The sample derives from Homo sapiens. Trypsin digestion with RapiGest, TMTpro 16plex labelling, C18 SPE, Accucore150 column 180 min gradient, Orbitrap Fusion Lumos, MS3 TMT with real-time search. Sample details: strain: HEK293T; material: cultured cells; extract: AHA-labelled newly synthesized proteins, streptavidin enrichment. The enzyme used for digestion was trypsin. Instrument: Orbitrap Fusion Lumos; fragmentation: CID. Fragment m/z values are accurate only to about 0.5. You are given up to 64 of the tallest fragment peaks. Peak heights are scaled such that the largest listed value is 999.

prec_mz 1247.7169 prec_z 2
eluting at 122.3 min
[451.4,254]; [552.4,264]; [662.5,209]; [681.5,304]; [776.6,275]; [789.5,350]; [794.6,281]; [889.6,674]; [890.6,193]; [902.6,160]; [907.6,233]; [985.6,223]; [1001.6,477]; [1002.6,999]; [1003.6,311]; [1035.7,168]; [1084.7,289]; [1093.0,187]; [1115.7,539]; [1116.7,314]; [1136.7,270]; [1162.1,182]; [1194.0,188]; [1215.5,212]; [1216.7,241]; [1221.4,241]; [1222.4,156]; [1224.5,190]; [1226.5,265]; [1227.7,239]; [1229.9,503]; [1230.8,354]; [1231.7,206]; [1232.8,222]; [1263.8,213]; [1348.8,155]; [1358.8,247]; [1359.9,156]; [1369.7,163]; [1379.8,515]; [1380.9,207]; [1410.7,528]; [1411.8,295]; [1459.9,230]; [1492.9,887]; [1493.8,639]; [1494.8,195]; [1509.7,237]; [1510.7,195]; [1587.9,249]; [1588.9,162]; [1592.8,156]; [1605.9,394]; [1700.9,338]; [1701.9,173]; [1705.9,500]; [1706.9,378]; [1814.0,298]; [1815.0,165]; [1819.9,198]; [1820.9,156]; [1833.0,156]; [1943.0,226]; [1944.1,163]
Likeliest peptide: [+304.2071]-EVENLILENTQLLETK[+304.2071]
Conf.: secure, 99%
Elemental formula: C98[13C]14H190N22[15N]4O36 | Calculated monoisotopic mass: 2493.4187 Da | Error: +0.2 ppm | Matched intensity: 57% | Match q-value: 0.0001 | Protein's organism: Homo sapiens | Neutral mass: 2493.419 Da | Residues whose order the peaks leave open: E1-E3, N4-L5, E8-N9
Annotated peaks:
[451.4,254] <y1>; [552.4,264] <y2>; [662.5,209] <b3>; [681.5,304] <y3>; [776.6,275] <y4-H2O or b4>; [789.5,350] <n/a>; [794.6,281] <y4>; [889.6,674] <b5>; [890.6,193] <n/a>; [902.6,160] <n/a>; [907.6,233] <y5>; [985.6,223] <b6-NH3>; [1001.6,477] <n/a>; [1002.6,999] <b6>; [1003.6,311] <b6 13C>; [1035.7,168] <y6>; [1084.7,289] <n/a>; [1093.0,187] <n/a>; [1115.7,539] <b7>; [1116.7,314] <b7 13C>; [1136.7,270] <y7>; [1162.1,182] <n/a>; [1194.0,188] <n/a>; [1215.5,212] <n/a>; [1216.7,241] <n/a>; [1221.4,241] <n/a>; [1222.4,156] <n/a>; [1224.5,190] <n/a>; [1226.5,265] <n/a>; [1227.7,239] <n/a>; [1229.9,503] <n/a>; [1230.8,354] <n/a>; [1231.7,206] <n/a>; [1232.8,222] <y8-H2O>; [1263.8,213] <n/a>; [1348.8,155] <n/a>; [1358.8,247] <b9>; [1359.9,156] <b9 13C>; [1369.7,163] <n/a>; [1379.8,515] <y9>; [1380.9,207] <y9 13C>; [1410.7,528] <n/a>; [1411.8,295] <n/a>; [1459.9,230] <b10>; [1492.9,887] <y10>; [1493.8,639] <y10 13C>; [1494.8,195] <n/a>; [1509.7,237] <n/a>; [1510.7,195] <n/a>; [1587.9,249] <b11>; [1588.9,162] <b11 13C>; [1592.8,156] <n/a>; [1605.9,394] <y11>; [1700.9,338] <b12>; [1701.9,173] <b12 13C>; [1705.9,500] <n/a>; [1706.9,378] <n/a>; [1814.0,298] <b13>; [1815.0,165] <b13 13C>; [1819.9,198] <n/a>; [1820.9,156] <n/a>; [1833.0,156] <y13>; [1943.0,226] <b14>; [1944.1,163] <b14 13C>